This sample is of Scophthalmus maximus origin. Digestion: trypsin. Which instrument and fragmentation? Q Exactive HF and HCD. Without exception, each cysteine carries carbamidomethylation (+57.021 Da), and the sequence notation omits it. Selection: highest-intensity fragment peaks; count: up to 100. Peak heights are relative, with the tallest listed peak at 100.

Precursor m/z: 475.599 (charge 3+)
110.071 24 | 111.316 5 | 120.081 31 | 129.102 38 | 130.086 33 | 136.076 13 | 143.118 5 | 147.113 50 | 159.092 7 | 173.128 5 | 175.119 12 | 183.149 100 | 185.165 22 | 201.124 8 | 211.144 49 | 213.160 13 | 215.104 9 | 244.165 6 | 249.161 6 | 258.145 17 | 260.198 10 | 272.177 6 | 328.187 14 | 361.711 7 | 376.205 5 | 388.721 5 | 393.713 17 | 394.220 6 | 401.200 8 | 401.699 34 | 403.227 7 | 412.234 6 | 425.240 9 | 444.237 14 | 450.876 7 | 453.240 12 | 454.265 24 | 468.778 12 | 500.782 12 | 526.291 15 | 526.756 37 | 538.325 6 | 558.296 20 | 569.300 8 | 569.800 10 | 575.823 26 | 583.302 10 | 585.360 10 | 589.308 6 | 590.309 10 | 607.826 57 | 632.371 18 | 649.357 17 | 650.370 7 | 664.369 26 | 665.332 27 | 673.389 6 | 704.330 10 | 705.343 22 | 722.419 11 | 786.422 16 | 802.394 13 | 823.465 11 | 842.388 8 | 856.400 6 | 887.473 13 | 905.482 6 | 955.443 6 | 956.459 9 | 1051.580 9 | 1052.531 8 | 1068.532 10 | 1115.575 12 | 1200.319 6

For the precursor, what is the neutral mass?
1423.775 Da, which is the difference m/z − 1.00728 multiplied by 3.

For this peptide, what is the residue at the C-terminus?
It is lysine (K).

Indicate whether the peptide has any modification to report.
Yes. Mods: oxidation on M9.

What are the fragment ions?
147.113 y1 +K; 260.198 y2 +L; 649.357 y5 +EM[+15.9949]L; 786.422 y6 +H; 393.713 y6++; 887.473 y7 +T; 444.237 y7++; 500.782 y8++ +L; 1115.575 y9 +D; 558.296 y9++; 607.826 y10++ +V; 664.369 y11++ +L; 211.144 b2 +PL; 425.240 b4 +VD; 538.325 b5 +L; 388.721 b7++ +TH; 905.482 b8 +E; 453.240 b8++; 526.756 b9++ +M[+15.9949]; 583.302 b10++ +L; 129.102 y1-H2O; 130.086 y1-NH3; 585.360 y5-CH4SO; 722.419 y6-CH4SO; 823.465 y7-CH4SO; 468.778 y8-CH4SO++; 1051.580 y9-CH4SO; 526.291 y9-CH4SO++; 632.371 y11-CH4SO++; 183.149 a2; 454.265 p-CH4SO+++; 185.165 int. LV-CO; 213.160 int. LV; 215.104 int. VD; 328.187 int. LVD; 110.071 immonium H

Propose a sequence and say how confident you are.
PLVDLTHEM[+15.9949]LLK (confident)

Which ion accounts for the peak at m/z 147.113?
For m/z 147.113, the assignment is y1: the last residue (K), charge 1+.